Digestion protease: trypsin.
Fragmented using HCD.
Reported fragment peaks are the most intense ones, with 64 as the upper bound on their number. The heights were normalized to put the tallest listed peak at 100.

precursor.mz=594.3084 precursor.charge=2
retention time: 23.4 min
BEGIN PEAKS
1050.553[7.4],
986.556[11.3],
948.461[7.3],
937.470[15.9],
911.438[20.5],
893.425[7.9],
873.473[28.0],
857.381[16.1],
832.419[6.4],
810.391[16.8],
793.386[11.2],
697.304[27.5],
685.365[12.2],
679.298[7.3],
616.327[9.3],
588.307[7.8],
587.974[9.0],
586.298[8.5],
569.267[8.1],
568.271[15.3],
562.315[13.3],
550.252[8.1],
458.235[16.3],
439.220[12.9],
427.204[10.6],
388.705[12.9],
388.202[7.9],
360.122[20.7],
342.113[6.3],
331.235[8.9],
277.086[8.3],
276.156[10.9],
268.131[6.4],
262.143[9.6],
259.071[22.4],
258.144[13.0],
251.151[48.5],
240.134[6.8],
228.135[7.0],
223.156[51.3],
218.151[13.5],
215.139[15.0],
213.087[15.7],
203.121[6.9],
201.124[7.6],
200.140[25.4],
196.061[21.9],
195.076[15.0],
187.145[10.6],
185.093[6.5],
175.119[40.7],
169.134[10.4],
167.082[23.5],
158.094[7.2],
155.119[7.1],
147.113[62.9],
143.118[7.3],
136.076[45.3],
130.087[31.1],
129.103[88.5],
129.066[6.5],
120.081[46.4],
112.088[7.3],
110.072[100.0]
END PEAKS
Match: HLSSM[+15.9949]GLDLAK
Posterior probability: 99%
Modified residues: oxidation on M5 | Theoretical neutral mass: 1186.6016 Da | Mass error: +0.5 ppm | Intensity explained: 46% | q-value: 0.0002
Fragment matches: immonium H at 110.072 | y1-H2O+ at 129.103 | y1-NH3+ at 130.087 | y1+ at 147.113 | y2-H2O+ at 200.140 | y2-NH3+ at 201.124 | y2+ at 218.151 | a2+ at 223.156 | b2+ at 251.151 | y3+ at 331.235 | parent-CH4SO++ at 562.315 | b8-CH4SO+ at 793.386 | y8-H2O+ at 832.419 | b8+ at 857.381 | y9-CH4SO+ at 873.473 | y9+ at 937.470 | y10-CH4SO+ at 986.556 | y10+ at 1050.553